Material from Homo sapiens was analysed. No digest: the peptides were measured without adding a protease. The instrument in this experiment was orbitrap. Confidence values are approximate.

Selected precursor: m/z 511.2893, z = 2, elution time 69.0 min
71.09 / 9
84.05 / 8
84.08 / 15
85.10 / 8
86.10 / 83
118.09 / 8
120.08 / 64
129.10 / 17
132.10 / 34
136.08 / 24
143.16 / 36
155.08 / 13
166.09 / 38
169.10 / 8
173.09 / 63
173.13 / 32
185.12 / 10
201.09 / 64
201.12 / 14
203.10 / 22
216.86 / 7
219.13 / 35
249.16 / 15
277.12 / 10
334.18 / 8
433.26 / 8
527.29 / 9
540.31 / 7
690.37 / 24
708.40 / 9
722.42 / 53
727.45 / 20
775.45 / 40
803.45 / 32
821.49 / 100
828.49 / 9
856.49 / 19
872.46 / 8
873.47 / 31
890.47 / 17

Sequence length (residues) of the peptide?
It contains 9 residues.

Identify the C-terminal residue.
Leucine or isoleucine, L/I.

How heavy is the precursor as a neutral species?
A neutral mass of 1020.564 Da follows from (m/z − 1.00728) × 2.

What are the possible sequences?
AEVARYLSI (confidence 99%)

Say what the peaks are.
132.10 -> y1, 219.13 -> y2, 722.42 -> y6, 821.49 -> y7, 201.09 -> b2, 527.29 -> b5, 803.45 -> b7, 890.47 -> b8, 201.12 -> y2-H2O, 872.46 -> b8-H2O, 173.09 -> a2, 775.45 -> a7, 84.05 -> immonium E-H2O, 86.10 -> immonium L/I, 136.08 -> immonium Y

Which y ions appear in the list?
y1, y2, y6 and y7.

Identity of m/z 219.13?
The ion at m/z 219.13 is y2, corresponding to the last 2 residues (SI), charge 1+.

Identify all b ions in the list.
b2, b5, b7 and b8.

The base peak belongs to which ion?
The peak at m/z 821.49 is the ion y7, which here means the last 7 residues (VARYLSI), charge 1+.